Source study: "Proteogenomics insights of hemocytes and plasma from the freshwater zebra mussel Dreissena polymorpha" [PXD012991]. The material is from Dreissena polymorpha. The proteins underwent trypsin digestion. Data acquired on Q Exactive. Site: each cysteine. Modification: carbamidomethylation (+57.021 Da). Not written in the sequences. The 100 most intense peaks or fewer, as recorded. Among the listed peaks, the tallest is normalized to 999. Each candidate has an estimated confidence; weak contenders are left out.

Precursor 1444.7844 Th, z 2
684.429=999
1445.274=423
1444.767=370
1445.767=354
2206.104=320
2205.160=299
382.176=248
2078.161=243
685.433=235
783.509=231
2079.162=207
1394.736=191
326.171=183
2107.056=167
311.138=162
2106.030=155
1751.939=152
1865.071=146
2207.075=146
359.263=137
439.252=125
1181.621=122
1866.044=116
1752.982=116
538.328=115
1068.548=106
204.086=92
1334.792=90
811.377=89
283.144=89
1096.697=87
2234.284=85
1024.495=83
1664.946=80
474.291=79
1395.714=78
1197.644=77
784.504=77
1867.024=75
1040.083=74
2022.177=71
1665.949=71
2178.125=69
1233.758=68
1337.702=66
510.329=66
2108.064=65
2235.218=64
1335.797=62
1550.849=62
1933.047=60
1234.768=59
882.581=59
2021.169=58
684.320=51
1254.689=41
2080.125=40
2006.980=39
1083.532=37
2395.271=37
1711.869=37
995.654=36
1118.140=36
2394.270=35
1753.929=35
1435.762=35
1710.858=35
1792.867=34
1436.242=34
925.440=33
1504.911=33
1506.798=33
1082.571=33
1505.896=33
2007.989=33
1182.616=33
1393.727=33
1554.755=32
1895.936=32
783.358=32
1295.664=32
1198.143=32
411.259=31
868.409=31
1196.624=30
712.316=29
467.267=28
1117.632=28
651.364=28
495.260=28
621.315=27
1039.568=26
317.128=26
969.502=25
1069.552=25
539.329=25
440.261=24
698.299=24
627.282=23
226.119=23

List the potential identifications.
* YFALCGVGGVLSCGLTHTLVVPLDLVK (90%)

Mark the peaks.
m/z 684.429: y6
m/z 1445.274: precursor 2+ M+1
m/z 1444.767: precursor 2+
m/z 1445.767: precursor 2+ M+2
m/z 2205.160: b21
m/z 382.176: b3
m/z 2078.161: y20
m/z 685.433: y6 M+1
m/z 783.509: y7
m/z 2079.162: y20 M+1
m/z 326.171: int. PLD
m/z 311.138: b2
m/z 2106.030: b20
m/z 1751.939: y16
m/z 1865.071: y17
m/z 359.263: y3
m/z 439.252: int. PLDL
m/z 538.328: int. PLDLV
m/z 1334.792: y12
m/z 811.377: b7
m/z 283.144: a2
m/z 1096.697: y10
m/z 2234.284: y22
m/z 1024.495: b10
m/z 1664.946: y15
m/z 474.291: y4
m/z 1197.644: y23 2+
m/z 2022.177: y19 M+1
m/z 1665.949: y15 M+1
m/z 1233.758: y11
m/z 1335.797: y12 M+1
m/z 1234.768: y11 M+1
m/z 882.581: y8
m/z 2021.169: y19
m/z 684.320: a6
m/z 2006.980: b19
m/z 2395.271: y23 M+1
m/z 995.654: y9
m/z 1118.140: y22 2+ M+1
m/z 2394.270: y23
m/z 1435.762: precursor-H2O 2+
m/z 1792.867: b17
m/z 1436.242: precursor-NH3 2+
m/z 925.440: b9
m/z 1504.911: y14
m/z 2007.989: b19 M+1
m/z 1554.755: b15
m/z 1198.143: y23 2+ M+1
m/z 868.409: b8
m/z 712.316: b6
m/z 467.267: a4
m/z 1117.632: y22 2+
m/z 495.260: b4
m/z 1039.568: y20 2+
m/z 317.128: int. CGV
m/z 539.329: int. PLDLV M+1

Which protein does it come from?
Phosphate carrier protein, mitochondrial (DPMN_000466, A0A9D4MIA6), residues 40 to 66.